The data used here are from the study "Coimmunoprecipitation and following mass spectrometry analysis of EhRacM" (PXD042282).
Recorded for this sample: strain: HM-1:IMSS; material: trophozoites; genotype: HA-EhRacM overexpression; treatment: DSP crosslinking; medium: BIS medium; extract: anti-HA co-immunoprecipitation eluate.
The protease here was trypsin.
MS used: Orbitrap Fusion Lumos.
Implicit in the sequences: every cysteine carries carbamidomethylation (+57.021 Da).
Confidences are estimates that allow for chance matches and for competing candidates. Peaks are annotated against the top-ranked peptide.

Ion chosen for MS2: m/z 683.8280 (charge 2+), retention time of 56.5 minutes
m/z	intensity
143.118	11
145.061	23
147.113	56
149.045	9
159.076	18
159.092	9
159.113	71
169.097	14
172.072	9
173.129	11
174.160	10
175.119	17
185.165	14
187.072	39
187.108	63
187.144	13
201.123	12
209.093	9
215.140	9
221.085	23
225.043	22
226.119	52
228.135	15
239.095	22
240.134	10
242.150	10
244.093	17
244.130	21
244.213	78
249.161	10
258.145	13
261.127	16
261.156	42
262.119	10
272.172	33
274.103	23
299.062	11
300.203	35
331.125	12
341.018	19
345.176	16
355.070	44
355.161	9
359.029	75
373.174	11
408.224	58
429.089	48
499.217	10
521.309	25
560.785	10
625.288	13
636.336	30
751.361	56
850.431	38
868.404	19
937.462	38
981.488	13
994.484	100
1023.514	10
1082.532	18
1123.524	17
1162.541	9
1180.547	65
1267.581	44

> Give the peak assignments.
int SG: 145.06
y1: 147.11
int GE-CO: 159.08
a2: 159.11
b2-H2O: 169.10
int GE: 187.07
b2: 187.11
b3-H2O: 226.12
int GEG: 244.09
b3: 244.13
y2: 261.16
int FN: 262.12
int SGE: 274.10
int SGEG: 331.13
a4: 345.18
b4-H2O: 355.16
b4: 373.17
y3: 408.22
b6-H2O: 499.22
y4: 521.31
y12-H2O(2+): 625.29
y5: 636.34
y6: 751.36
y7: 850.43
y8: 937.46
y9: 994.48
y10: 1123.52
y11-H2O: 1162.54
y11: 1180.55
y12: 1267.58

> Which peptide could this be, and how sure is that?
VSGEGSVDDIFNK
Match confidence: secure
Not ruled out: -